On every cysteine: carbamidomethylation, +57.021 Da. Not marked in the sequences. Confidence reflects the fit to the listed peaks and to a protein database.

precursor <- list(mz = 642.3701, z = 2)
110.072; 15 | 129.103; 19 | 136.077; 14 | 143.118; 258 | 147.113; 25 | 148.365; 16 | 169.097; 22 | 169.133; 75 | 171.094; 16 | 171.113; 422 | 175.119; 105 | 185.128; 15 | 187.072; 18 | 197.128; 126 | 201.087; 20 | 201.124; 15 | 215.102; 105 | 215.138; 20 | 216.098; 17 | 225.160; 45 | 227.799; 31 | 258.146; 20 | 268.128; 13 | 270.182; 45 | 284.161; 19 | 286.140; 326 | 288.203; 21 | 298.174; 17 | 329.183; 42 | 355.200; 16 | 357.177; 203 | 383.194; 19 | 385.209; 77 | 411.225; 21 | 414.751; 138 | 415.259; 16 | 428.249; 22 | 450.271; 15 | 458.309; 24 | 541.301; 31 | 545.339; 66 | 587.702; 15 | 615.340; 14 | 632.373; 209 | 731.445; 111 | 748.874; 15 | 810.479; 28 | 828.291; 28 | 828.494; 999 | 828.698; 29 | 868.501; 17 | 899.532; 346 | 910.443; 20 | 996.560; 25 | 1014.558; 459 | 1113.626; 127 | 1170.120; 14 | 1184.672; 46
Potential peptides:
1. VAVDAPVSSVALR - secure, 99%
Monoisotopic mass: 1282.7245 Da | Bond coverage: 11 of 12 | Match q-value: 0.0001 | From protein: Regucalcin (Rgn, Q64374) | Order not fixed by the main ion series: V10-A11
Ion assignments:
m/z 143.118: a2
m/z 169.097: internal AP
m/z 169.133: internal PV-CO
m/z 171.113: b2
m/z 175.119: y1
m/z 185.128: internal AL
m/z 187.072: internal DA
m/z 197.128: internal PV
m/z 215.102: internal VD
m/z 258.146: internal SVA
m/z 270.182: b3
m/z 284.161: internal PVS
m/z 286.140: internal AVD
m/z 288.203: y2
m/z 355.200: internal APVS
m/z 357.177: internal AVDA
m/z 383.194: internal VDAP
m/z 385.209: b4
m/z 414.751: y8^2
m/z 450.271: y9^2
m/z 458.309: y4
m/z 541.301: internal PVSSVA
m/z 545.339: y5
m/z 632.373: y6
m/z 731.445: y7
m/z 810.479: y8-H2O
m/z 828.494: y8
m/z 899.532: y9
m/z 1014.558: y10
m/z 1113.626: y11
m/z 1184.672: y12

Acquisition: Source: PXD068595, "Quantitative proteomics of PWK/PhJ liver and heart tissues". Sample organism: Mus musculus. Study of the PWK/PhJ mouse as a model of diet-induced steatohepatitis with cardiac dysfunction. Male and female mice housed at thermoneutral or room temperature were fed chow or Western diet, and liver and heart tissues were profiled by label-free proteomics. Protease: trypsin. Acquisition: HCD on Orbitrap Exploris 480.